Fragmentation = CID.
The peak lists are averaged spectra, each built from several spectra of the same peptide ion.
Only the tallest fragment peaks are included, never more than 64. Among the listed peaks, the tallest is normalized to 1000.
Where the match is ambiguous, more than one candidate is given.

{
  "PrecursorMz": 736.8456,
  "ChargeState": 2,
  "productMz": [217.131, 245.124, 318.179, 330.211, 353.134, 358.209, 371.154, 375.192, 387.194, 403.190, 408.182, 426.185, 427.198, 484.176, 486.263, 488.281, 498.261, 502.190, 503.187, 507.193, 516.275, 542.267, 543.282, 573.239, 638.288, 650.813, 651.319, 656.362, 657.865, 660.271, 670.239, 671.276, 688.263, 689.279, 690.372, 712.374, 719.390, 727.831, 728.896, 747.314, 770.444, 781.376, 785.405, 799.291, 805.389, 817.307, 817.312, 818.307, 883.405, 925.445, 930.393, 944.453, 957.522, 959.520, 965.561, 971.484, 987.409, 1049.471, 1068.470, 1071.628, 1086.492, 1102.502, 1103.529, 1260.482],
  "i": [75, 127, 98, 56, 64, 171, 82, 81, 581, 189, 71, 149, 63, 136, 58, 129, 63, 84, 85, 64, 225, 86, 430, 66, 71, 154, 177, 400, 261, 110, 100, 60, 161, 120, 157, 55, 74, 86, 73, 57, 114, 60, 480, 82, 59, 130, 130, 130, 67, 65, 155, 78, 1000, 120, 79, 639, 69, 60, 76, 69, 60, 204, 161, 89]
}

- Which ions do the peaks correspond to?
  b4 = 371.15, y3 = 387.19, b5-H2O = 484.18, y4 = 486.26, b5 = 502.19, y5 = 543.28, y11²⁺ = 650.81, y11²⁺ iso1 = 651.32, y6 = 656.36, a6 = 660.27, b6 = 688.26, b6 iso1 = 689.28, parent-H2O²⁺ = 727.83, y7 = 785.41, b7-H2O = 799.29, b7 = 817.31, b7 iso1 = 818.31, b8 = 930.39, y8 = 971.48, b9 = 987.41, b10-H2O = 1068.47, b10 = 1086.49

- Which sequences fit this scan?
  DGPTMWEIGVPDR 99%